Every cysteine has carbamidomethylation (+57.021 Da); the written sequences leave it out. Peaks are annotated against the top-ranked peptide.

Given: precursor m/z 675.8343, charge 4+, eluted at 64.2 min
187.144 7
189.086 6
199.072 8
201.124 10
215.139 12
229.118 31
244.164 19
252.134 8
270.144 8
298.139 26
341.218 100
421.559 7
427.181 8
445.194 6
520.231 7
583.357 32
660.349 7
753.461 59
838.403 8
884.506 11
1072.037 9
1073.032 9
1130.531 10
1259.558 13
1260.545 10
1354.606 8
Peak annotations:
y2 +PK: 244.164
y3 +P: 341.218
y4 +K(+114.04): 583.357
y6 +GI: 753.461
y7 +M: 884.506
y17^2: 1072.037
b4: 445.194
b2-H2O: 199.072
b3-H2O: 298.139
b4-H2O: 427.181
a2: 189.086
int(LT-CO): 187.144
int(VE-CO): 201.124
int(LT): 215.139
int(VE): 229.118
Possible identities:
1. ESVELPLTHPEYYEEMGIK(+114.04)PPK (90%)
Theoretical neutral mass: 2699.3153 Da
Error: -2.7 ppm
Precursor neutral mass: 2699.308 Da

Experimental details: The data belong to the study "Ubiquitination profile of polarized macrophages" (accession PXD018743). Taxonomy: Mus musculus. The study profiles protein ubiquitination in mouse macrophages polarized by different stimuli. Macrophages treated with PBS (control), LPS (pro-inflammatory) or IL-4 (alternative stimulation) were subjected to ubiquitin-remnant (K-ε-GG) peptide enrichment and label-free LC-MS/MS, one run per condition. Sample details: material: macrophages; treatment: lipopolysaccharide; extract: K-ε-GG ubiquitin remnant peptide enrichment. Cleaved with trypsin. Spectra from Q Exactive, fragmentation method HCD.